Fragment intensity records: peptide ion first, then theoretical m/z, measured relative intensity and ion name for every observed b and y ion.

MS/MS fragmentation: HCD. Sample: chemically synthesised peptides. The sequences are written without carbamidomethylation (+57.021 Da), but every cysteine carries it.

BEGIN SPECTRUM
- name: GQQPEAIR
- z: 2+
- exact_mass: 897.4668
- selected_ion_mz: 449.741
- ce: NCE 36
585.336 <100.0> y5
175.119 <29.0> y1
186.087 <28.0> b2
359.240 <20.0> y3
713.394 <15.0> y6
488.283 <12.0> y4
288.203 <6.0> y2
293.171 <5.0> y5^2
314.146 <3.0> b3
END SPECTRUM

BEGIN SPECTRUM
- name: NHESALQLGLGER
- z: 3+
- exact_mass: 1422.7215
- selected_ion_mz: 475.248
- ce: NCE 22
531.289 <100.0> y5
644.373 <56.0> y6
780.363 <51.0> b7
539.221 <37.0> b5
652.305 <36.0> b6
361.183 <29.0> y3
390.685 <28.0> b7^2
474.267 <21.0> y4
326.656 <18.0> b6^2
475.738 <15.0> b9^2
447.227 <12.0> b8^2
532.280 <12.0> b10^2
322.690 <11.0> y6^2
950.469 <9.0> b9
772.431 <8.0> y7
386.719 <5.0> y7^2
175.119 <2.0> y1
237.637 <2.0> y4^2
252.109 <2.0> b2
304.162 <2.0> y2
381.152 <2.0> b3
893.448 <2.0> b8
266.148 <1.0> y5^2
468.184 <1.0> b4
END SPECTRUM

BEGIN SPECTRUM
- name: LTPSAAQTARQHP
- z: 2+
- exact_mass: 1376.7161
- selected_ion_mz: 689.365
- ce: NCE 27
582.299 <100.0> y11^2
631.834 <29.0> b12^2
533.773 <7.0> y10^2
632.823 <7.0> y12^2
1163.592 <7.0> y11
215.139 <5.0> b2
908.470 <5.0> y8
1125.601 <4.0> b11
709.374 <3.0> y6
837.433 <3.0> y7
116.071 <2.0> y1
253.130 <2.0> y2
979.507 <2.0> y9
1066.539 <2.0> y10
1262.660 <2.0> b12
537.289 <1.0> y4
608.326 <1.0> y5
END SPECTRUM

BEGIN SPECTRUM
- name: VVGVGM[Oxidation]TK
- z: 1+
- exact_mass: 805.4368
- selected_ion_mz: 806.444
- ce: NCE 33
608.307 <100.0> y6
452.217 <89.2> y4
256.166 <76.9> b3
248.160 <40.0> y2
199.144 <27.7> b2
395.196 <27.7> y3
551.286 <20.0> y5
707.376 <18.5> y7
147.113 <16.9> y1
355.234 <12.3> b4
412.255 <12.3> b5
559.291 <6.2> b6
660.339 <4.6> b7
END SPECTRUM

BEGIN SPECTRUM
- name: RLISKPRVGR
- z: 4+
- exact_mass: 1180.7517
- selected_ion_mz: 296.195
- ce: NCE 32
292.685 <100.0> y5^2
270.192 <74.0> b2
400.248 <65.0> y7^2
331.209 <24.0> y3
175.119 <16.0> y1
356.732 <13.0> y6^2
584.363 <10.0> y5
232.140 <7.0> y2
383.277 <7.0> b3
244.159 <5.0> y4^2
456.791 <3.0> y8^2
END SPECTRUM

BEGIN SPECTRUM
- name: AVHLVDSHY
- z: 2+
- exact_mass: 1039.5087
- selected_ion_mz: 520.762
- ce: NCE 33
435.709 <100.0> y7^2
308.172 <71.0> b3
733.352 <58.0> y6
620.267 <50.0> y5
406.172 <36.0> y3
319.140 <33.0> y2
182.081 <31.0> y1
421.256 <20.0> b4
521.199 <18.0> y4
870.410 <18.0> y7
722.383 <12.0> b7
635.351 <11.0> b6
485.243 <9.0> y8^2
520.324 <8.0> b5
430.225 <7.0> b8^2
171.113 <5.0> b2
859.442 <4.0> b8
END SPECTRUM